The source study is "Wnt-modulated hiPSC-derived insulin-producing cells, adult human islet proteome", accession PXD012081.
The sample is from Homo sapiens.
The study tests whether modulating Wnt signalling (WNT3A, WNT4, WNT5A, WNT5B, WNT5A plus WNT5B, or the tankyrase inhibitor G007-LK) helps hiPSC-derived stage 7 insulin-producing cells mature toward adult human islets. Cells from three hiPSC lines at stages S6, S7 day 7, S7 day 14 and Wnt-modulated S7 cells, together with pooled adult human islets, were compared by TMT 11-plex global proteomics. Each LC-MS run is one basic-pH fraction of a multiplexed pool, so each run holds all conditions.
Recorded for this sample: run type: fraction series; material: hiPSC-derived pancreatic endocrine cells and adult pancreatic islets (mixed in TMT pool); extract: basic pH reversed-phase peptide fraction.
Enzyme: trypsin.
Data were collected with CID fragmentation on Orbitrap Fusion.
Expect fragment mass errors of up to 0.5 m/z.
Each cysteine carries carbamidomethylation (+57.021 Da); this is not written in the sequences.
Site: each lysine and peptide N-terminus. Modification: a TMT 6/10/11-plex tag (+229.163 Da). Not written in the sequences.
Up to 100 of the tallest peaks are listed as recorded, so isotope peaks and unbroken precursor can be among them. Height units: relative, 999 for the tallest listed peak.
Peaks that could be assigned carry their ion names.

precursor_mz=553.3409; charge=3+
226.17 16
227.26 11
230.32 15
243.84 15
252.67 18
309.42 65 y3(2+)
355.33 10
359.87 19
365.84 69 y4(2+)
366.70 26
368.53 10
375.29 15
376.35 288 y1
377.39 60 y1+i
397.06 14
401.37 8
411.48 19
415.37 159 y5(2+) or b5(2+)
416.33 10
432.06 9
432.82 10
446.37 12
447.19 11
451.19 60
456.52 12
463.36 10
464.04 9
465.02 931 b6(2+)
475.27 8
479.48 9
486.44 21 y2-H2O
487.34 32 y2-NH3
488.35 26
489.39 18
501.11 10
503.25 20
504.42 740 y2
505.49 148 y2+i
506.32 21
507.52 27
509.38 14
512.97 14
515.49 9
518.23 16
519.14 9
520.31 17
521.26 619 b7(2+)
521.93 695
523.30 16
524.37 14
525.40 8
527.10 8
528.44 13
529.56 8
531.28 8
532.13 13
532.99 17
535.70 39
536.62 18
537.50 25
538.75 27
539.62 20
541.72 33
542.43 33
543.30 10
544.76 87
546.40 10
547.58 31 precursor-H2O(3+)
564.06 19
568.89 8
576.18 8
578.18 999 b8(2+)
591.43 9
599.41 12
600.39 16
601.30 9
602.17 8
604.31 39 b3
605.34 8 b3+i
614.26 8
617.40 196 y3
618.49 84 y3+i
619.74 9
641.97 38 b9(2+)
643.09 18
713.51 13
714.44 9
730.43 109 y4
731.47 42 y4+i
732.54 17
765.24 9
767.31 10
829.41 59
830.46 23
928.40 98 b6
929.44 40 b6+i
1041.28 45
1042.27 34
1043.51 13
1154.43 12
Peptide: ITCPQVLIQK
ID confidence: confident, 99%
Molecular formula: C69[13C]8H134N16[15N]2O19S; Calculated mass: 1657.0002 Da; Intensity explained: 70%; Bond coverage: 5 of 9; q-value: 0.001; Protein: E3 ubiquitin-protein ligase UBR1 (UBR1, Q8IWV7); Location: 1367-1376; Protein's organism: Homo sapiens; Measured neutral mass: 1657.001 Da